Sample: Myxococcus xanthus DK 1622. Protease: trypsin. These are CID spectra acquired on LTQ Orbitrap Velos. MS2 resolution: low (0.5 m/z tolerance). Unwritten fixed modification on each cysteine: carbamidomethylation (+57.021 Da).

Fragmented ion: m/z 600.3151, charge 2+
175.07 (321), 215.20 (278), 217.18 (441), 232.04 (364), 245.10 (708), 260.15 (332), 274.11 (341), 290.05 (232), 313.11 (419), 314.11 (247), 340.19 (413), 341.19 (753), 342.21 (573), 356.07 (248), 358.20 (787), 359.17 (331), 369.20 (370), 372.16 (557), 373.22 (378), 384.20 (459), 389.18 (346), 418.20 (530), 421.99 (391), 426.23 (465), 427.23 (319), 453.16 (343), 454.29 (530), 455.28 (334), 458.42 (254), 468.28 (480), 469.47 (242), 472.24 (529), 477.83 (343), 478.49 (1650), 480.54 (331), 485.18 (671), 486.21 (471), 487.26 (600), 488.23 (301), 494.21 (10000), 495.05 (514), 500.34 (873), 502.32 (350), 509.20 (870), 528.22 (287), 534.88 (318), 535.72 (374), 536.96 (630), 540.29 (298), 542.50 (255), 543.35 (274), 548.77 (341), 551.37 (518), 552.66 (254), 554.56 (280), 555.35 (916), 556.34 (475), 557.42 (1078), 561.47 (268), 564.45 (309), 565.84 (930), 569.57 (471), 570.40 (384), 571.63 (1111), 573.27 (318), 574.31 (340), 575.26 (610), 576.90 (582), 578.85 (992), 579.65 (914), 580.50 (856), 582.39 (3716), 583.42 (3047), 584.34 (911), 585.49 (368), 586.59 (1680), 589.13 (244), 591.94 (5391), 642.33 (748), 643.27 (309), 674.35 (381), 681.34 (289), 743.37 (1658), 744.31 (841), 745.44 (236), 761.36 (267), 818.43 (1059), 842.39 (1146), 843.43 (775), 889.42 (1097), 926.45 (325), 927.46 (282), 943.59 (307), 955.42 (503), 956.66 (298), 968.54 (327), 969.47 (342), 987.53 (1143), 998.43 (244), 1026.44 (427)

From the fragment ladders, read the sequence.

The neutral mass is 1198.616 Da for the 2+ precursor at m/z 600.3151.

y series read C-terminus first; origin at water plus a proton (19.018):
y1 175.07: +156.05 = R
y2 232.04: +56.97 = G
y(n) 418.20: +186.16 = a gap that could be W, or A + D, or E + G, or S + V
y(n) 555.35: +137.15 = H
y(n) 642.33: +86.98 = S
y(n) 743.37: +101.04 = T
y(n) 842.39: +99.02 = V
y(n) 955.42: +113.03 = L/I
Remainder from the last y ion to MH+: 244.20 = a gap that could be D + E, or F + P, or L/I + M, or M(+15.99) + P

The b ladder begins at 1.007 (a proton) and is read from the N-terminus:
b2 245.10: +244.09 = a gap that could be D + E, or F + P, or L/I + M, or M(+15.99) + P
b3 358.20: +113.10 = L/I
b(n) 968.54: +610.34 = a stretch that the mass alone does not identify
Step from the final b ion to the whole peptide (MH+ - H2O): 213.07 = a gap that could be G + R, or N + V

Reading, N- to C-terminus: [244.09]LVTSH[186.16]GR (unresolved stretches are given as masses). Each L may be isoleucine.

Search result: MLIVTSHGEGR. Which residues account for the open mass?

244.09 = ML (calculated 244.125)
186.16 = GE (calculated 186.064)
Whole peptide: calculated 1198.613 Da, measured 1198.616.

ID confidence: 99%
Identified fragments: 175.07 = y1; 217.18 = a2; 232.04 = y2; 245.10 = b2; 340.19 = b3-18; 358.20 = b3; 418.20 = y4; 478.49 = y9^2+; 540.29 = b5-18; 555.35 = y5; 642.33 = y6; 643.27 = y6 iso1; 743.37 = y7; 744.31 = y7 iso1; 842.39 = y8; 843.43 = y8 iso1; 955.42 = y9; 968.54 = b9